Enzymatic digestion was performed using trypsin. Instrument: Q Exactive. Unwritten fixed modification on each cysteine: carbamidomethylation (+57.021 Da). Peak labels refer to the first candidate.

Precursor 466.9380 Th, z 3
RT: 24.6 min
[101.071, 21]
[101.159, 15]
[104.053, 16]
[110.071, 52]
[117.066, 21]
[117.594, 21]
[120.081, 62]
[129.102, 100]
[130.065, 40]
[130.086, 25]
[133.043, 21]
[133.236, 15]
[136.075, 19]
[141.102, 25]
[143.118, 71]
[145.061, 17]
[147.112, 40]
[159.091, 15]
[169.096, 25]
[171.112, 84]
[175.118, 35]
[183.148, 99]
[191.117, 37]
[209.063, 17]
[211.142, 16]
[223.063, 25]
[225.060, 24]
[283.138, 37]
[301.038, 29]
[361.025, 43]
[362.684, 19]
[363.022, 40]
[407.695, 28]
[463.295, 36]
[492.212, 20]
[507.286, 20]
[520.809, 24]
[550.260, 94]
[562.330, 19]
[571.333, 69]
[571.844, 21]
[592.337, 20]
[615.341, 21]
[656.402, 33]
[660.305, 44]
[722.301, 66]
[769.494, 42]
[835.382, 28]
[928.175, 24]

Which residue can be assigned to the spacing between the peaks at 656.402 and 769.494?
gap=113.092; residue=leucine or isoleucine (L/I); residue mass=113.084

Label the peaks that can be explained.
immonium Q	101.071
a2	117.066
y1-H2O	129.102
y1-NH3	130.086
b2	145.061
y1	147.112
y8++	463.295
y9++	520.809
y10-H2O++	562.330
y10++	571.333
y5	656.402
y6	769.494

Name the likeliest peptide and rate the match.
SGITDGVLKRPQK
Match probability: 0.99

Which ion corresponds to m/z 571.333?
The peak at m/z 571.333 is assigned to y10++, which represents the last 10 residues (TDGVLKRPQK), charge 2+.

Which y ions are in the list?
y1, y5, y6, y8, y9 and y10.

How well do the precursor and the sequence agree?
Computed m/z 466.9403, giving -4.9 ppm error.